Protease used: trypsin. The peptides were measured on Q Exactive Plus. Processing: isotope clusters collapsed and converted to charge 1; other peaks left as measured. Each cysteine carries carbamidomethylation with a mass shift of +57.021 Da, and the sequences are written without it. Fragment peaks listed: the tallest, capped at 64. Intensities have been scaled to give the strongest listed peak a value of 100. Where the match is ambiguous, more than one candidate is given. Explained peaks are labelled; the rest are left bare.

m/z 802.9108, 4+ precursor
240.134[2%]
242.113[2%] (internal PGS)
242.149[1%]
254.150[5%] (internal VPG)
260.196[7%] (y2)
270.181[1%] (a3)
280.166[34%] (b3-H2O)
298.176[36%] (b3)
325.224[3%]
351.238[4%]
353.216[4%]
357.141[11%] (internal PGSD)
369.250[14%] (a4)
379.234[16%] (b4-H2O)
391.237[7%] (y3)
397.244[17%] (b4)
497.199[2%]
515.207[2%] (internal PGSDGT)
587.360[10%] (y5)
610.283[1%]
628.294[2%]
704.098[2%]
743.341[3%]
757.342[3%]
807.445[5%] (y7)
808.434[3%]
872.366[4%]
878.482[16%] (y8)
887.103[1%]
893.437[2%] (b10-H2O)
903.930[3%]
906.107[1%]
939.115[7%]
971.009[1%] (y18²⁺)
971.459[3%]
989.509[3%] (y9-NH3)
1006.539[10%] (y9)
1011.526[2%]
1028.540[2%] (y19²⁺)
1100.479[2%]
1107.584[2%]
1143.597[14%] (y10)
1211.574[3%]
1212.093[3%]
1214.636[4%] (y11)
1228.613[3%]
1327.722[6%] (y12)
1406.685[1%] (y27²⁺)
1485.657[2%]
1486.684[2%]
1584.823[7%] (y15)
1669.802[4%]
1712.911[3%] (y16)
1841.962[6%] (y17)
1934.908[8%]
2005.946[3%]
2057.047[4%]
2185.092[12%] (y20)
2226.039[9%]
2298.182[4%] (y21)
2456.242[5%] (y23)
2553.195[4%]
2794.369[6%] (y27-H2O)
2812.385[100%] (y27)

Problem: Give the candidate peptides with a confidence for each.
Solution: VPTVPGSDGTIEDVEKAADIAHQAGYPVMLK
How sure: very high, 99%

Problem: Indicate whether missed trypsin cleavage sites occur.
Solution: Cleavage did not occur after K16; the total is 1.

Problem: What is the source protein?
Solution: Acetyl-CoA/propionyl-CoA carboxylase, biotin carboxylation subunit (accC, A0A060HJZ9), residues 131 to 161.

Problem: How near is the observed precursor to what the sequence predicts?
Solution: Against the calculated m/z of 802.9103, the error is +0.6 ppm.